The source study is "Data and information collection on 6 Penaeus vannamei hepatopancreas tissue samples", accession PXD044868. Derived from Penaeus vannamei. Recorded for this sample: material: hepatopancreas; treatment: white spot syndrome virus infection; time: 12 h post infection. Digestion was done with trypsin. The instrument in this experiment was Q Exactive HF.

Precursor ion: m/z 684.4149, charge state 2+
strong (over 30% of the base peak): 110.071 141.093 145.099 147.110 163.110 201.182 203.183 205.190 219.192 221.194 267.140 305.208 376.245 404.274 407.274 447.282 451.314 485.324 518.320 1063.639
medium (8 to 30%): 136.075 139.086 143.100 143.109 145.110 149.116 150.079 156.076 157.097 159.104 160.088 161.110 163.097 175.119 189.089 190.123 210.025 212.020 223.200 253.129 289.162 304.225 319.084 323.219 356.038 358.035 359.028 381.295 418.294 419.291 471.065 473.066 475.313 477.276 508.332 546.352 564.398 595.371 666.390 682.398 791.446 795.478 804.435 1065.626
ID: (itraq8)-GLAEEIK(itraq8) (40%)
Peak identities: {"451.314": "y_1", "564.398": "y_2", "475.313": "b_2", "546.352": "b_3", "804.435": "b_5", "305.208": "cleaved tag"}